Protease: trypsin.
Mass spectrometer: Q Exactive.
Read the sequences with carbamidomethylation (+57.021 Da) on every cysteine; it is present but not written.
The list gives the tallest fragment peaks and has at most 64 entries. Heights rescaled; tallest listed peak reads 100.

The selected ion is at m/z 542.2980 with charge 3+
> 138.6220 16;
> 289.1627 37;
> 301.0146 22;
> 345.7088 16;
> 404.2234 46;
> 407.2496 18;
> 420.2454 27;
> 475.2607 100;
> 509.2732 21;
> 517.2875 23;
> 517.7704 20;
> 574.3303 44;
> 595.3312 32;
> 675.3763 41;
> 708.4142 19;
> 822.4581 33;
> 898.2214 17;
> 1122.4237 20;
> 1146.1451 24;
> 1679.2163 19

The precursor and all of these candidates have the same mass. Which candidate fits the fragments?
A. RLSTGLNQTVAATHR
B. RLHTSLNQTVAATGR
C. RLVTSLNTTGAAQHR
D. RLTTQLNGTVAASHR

Final answer: B, RLHTSLNQTVAATGR.

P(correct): 0.99
Identified fragments: [(289.1627, "b5-18(2+)"), (345.7088, "b6-18(2+)"), (404.2234, "y4"), (407.2496, "b3"), (475.2607, "y5"), (517.7704, "b9-17(2+)"), (574.3303, "y6"), (595.3312, "b5"), (675.3763, "y7"), (708.4142, "b6"), (822.4581, "b7")]